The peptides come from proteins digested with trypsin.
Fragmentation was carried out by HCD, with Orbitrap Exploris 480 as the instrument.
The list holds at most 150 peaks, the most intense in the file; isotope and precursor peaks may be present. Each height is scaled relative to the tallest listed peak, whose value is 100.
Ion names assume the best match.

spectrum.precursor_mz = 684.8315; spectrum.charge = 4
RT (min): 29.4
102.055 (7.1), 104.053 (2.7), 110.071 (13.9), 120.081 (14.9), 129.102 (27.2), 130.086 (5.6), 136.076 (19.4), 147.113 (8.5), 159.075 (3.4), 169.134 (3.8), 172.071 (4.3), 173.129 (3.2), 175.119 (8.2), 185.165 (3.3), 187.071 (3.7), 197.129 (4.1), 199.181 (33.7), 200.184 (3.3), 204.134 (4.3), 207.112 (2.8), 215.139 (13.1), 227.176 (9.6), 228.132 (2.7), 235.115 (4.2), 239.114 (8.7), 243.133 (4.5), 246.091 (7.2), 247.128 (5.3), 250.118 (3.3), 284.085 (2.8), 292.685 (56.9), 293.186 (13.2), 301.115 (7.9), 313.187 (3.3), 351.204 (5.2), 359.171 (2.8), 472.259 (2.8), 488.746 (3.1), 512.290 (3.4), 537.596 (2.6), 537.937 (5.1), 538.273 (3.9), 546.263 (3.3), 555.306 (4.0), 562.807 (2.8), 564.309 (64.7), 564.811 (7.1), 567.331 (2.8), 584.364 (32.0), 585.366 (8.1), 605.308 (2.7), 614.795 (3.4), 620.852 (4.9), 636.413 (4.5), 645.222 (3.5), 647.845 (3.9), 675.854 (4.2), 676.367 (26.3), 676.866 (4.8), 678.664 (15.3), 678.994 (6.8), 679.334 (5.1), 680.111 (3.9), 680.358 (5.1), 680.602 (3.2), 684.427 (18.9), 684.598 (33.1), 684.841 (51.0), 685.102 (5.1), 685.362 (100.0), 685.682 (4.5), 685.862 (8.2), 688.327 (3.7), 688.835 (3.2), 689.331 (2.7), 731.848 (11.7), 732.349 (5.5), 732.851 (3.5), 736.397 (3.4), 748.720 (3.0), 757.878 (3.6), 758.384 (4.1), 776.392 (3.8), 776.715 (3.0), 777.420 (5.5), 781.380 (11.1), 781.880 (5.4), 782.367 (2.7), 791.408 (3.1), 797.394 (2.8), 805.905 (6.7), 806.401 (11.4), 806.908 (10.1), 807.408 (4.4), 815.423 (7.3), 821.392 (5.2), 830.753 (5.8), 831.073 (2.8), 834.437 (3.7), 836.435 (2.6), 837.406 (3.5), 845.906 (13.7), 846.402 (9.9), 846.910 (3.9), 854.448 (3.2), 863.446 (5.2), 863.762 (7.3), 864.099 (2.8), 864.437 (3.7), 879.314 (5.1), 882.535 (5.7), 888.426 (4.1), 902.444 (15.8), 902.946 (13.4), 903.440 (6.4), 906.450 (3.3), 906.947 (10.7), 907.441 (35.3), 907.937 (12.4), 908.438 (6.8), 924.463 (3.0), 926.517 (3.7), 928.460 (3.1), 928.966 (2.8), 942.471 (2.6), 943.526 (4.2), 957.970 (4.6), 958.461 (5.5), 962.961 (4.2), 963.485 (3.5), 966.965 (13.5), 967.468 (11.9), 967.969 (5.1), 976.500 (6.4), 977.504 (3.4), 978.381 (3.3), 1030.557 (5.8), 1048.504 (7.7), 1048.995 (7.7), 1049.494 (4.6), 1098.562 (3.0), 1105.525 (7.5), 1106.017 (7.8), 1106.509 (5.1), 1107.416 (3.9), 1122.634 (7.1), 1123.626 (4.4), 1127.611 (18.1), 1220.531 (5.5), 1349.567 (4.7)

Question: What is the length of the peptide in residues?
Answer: Residues: 24.

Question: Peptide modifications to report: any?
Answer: None to report.

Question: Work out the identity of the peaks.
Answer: 175.119 y1 +R, 584.364 y5, 292.685 y5^2, 976.500 y9, 488.746 y9^2, 546.263 y10^2 +D, 614.795 y11^2 +H, 688.327 y12^2 +F, 731.848 y13^2 +S, 781.380 y14^2 +V, 845.906 y15^2 +E, 902.444 y16^2 +L, 966.965 y17^2 +E, 1048.504 y18^2 +Y, 1105.525 y19^2 +N, 227.176 b2 +LI, 567.331 y5-NH3, 957.970 y17-H2O^2, 199.181 a2, 301.115 NGE internal, 102.055 imm. E, 110.071 imm. H, 120.081 imm. F, 136.076 imm. Y, 200.184 a2 isotope, 293.186 y5^2 isotope, 585.366 y5 isotope, 732.349 y13^2 isotope, 732.851 y13^2 2nd isotope, 781.880 y14^2 isotope, 846.402 y15^2 isotope, 846.910 y15^2 2nd isotope, 902.946 y16^2 isotope, 903.440 y16^2 2nd isotope, 967.468 y17^2 isotope, 967.969 y17^2 2nd isotope, 977.504 y9 isotope, 1106.017 y19^2 isotope

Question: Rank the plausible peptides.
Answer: LINGENYELEVSFHDGYGDPGVRR - 0.99

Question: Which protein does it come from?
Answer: DUF5103 domain-containing protein (Amuc_0083, B2ULD9), residues 139 to 162.

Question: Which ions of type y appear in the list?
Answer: y1, y5, y9, y10, y11, y12, y13, y14, y15, y16, y17, y18 and y19.

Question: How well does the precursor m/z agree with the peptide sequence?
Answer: Theory gives m/z 684.8308; the error is then +1.1 ppm.

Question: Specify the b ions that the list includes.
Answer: b2.